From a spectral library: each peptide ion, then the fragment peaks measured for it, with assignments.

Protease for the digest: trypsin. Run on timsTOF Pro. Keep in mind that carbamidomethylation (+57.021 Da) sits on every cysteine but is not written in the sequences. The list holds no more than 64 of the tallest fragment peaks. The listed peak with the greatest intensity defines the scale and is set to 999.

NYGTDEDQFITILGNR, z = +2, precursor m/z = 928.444
  278.11/83 "b2"
  346.18/97 "y3"
  389.15/86
  418.17/43 "b4-H2O"
  436.19/82 "b4"
  442.24/51 "y4-NH3"
  459.27/561 "y4"
  498.26/72
  518.17/58
  533.20/45 "b5-H2O"
  551.21/51 "b5"
  569.32/41
  572.35/217 "y5"
  587.28/50
  590.21/42
  612.31/60
  673.40/768 "y6"
  680.24/127 "b6"
  702.28/45
  709.83/45
  725.89/59
  726.90/64
  757.07/44
  760.40/42
  776.26/84
  786.48/288 "y7"
  790.39/123
  796.28/92
  800.88/48
  803.32/156
  804.81/45
  814.91/220
  847.41/76
  849.93/44
  867.40/60
  876.45/51
  889.36/41
  898.45/47
  910.33/49
  918.94/50
  919.39/75
  919.96/44
  920.51/43
  923.33/51 "b8"
  933.55/227 "y8"
  1013.47/43
  1053.38/83 "b9-NH3"
  1053.40/47
  1054.61/272
  1061.61/49 "y9"
  1062.62/54 "y9 isotope"
  1176.63/82 "y10"
  1176.67/71
  1192.56/76
  1420.69/61 "y12"
  1468.79/668
  1578.77/205 "y14"
  1628.81/442
  1741.84/162 "y15"
  1750.81/202
  1812.84/63
  1838.87/329
  1855.88/999 "precursor"
  2781.67/225
Confidence in the match: 99%

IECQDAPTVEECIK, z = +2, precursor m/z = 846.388
  243.13/14 "b2"
  262.08/11 "EC-CO internal"
  290.08/39 "EC internal"
  401.11/16 "EEC-H2O internal"
  403.16/65 "b3"
  404.12/59 "CQD internal"
  412.20/11
  419.12/29 "EEC internal"
  420.23/44 "y3"
  441.20/21
  447.16/10
  475.16/92 "CQDA internal"
  515.15/22
  532.20/50 "EECI internal"
  533.16/21 "ECQD internal"
  549.27/77 "y4"
  556.26/30 "PTVEE internal"
  570.22/10
  576.21/13
  583.22/13
  586.19/52
  588.24/17
  601.22/52
  604.20/84
  608.26/12
  625.28/24
  628.22/73
  644.26/10
  646.25/59 "b5"
  654.26/11
  660.30/11 "y5-H2O"
  671.26/54
  678.31/173 "y5"
  681.25/18
  689.29/44 "a6"
  699.26/83
  717.29/193 "b6"
  718.31/11
  738.37/15
  777.38/69 "y6"
  811.36/12
  828.37/37
  878.43/60 "y7"
  957.47/29 "y8-H2O"
  959.47/12
  975.48/999 "y8"
  996.43/17 "b9-H2O"
  1014.45/14 "b9"
  1046.52/206 "y9"
  1143.54/19 "y10-H2O"
  1160.56/174
  1271.58/23
  1289.60/68 "y11"
  1299.57/10
  1414.60/15
  1431.59/45
  1431.61/65 "y12-H2O"
  1449.63/208 "y12"
  1560.66/16 "y13-H2O"
  1578.67/25 "y13"
  1673.74/49
  1691.76/96 "precursor"
Confidence in the match: 99%

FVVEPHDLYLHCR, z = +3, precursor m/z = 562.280
  97.79/51
  170.66/39
  207.12/40
  233.99/32
  235.12/54 "PH internal"
  253.09/80 "HD internal"
  281.09/33
  310.17/50
  335.15/43 "y2"
  338.67/36
  348.16/37
  350.14/168 "PHD internal"
  366.17/54 "HDL internal"
  394.17/48
  412.17/50
  416.17/35
  424.70/49
  435.23/76
  442.21/32
  445.22/44
  455.18/60 "y3-NH3"
  457.19/53
  461.18/133
  463.23/174 "VEPH internal"
  472.21/231 "y3"
  482.26/59
  488.73/32 "y7^2"
  494.24/36
  504.74/35
  544.91/44
  546.27/39
  548.76/33
  557.26/468 "y8^2"
  568.26/43 "y4-NH3"
  574.26/54
  576.24/34
  585.29/392 "y4"
  588.77/32
  597.28/71 "y9-NH3^2"
  597.77/37
  614.32/46
  626.30/71
  652.31/36
  688.32/37
  718.33/35
  719.84/44 "y11^2"
  720.36/39
  720.85/62
  731.33/48 "y5-NH3"
  748.35/449 "y5"
  769.38/42 "y12^2"
  838.41/33
  855.38/32
  861.43/435 "y6"
  861.47/40
  871.42/49
  939.41/38
  959.44/162 "y7-NH3"
  976.46/782 "y7"
  1022.52/35
  1113.52/243 "y8"
  1123.51/412
  1210.57/999 "y9"
  1321.61/238 "y10-H2O"
Confidence in the match: 99%